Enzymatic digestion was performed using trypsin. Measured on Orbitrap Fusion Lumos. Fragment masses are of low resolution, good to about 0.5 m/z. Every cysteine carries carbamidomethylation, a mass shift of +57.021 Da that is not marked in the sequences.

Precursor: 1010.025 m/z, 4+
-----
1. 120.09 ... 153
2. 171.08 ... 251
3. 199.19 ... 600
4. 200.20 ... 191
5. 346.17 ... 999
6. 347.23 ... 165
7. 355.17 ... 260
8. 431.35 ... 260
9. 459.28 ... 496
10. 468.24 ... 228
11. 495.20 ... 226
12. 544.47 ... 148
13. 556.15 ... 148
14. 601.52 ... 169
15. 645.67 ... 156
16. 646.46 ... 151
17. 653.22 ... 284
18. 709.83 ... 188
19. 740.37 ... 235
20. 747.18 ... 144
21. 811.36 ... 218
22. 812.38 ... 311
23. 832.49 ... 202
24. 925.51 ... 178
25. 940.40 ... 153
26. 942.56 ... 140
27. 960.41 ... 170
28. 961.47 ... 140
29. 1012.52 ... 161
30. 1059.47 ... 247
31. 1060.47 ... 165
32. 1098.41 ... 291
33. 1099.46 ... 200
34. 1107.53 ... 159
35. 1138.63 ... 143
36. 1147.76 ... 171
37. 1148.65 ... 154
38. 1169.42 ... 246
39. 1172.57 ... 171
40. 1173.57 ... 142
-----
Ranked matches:
#1 VVFIPNYSVSLAQVIIPAADLSEQISLAGTEASGTSNM(ox)K, probability 90%
Modified residues: oxidation on M38
Formula: C178H290N44O60S
Calculated monoisotopic mass: 4036.0715 Da
Share of listed intensity explained: 53%
Order taken from the database: P5-Q13, V14-I16, P17-L27, G29-T30, G34-T35, S36-K39
Fragment ions:
-----
1. 120.09 ... 153 (Imm-F)
2. 171.08 ... 251 (a2)
3. 199.19 ... 600 (b2)
4. 200.20 ... 191 (unknown)
5. 346.17 ... 999 (b3)
6. 347.23 ... 165 (unknown)
7. 355.17 ... 260 (unknown)
8. 431.35 ... 260 (unknown)
9. 459.28 ... 496 (b4)
10. 468.24 ... 228 (unknown)
11. 495.20 ... 226 (y4)
12. 544.47 ... 148 (unknown)
13. 556.15 ... 148 (unknown)
14. 601.52 ... 169 (unknown)
15. 645.67 ... 156 (unknown)
16. 646.46 ... 151 (unknown)
17. 653.22 ... 284 (y6)
18. 709.83 ... 188 (b13^2)
19. 740.37 ... 235 (y7)
20. 747.18 ... 144 (unknown)
21. 811.36 ... 218 (y8)
22. 812.38 ... 311 (unknown)
23. 832.49 ... 202 (unknown)
24. 925.51 ... 178 (unknown)
25. 940.40 ... 153 (y9)
26. 942.56 ... 140 (unknown)
27. 960.41 ... 170 (unknown)
28. 961.47 ... 140 (unknown)
29. 1012.52 ... 161 (unknown)
30. 1059.47 ... 247 (unknown)
31. 1060.47 ... 165 (unknown)
32. 1098.41 ... 291 (y11)
33. 1099.46 ... 200 (y11 iso1)
34. 1107.53 ... 159 (unknown)
35. 1138.63 ... 143 (y23-18^2)
36. 1147.76 ... 171 (y23^2)
37. 1148.65 ... 154 (unknown)
38. 1169.42 ... 246 (y12)
39. 1172.57 ... 171 (unknown)
40. 1173.57 ... 142 (unknown)
-----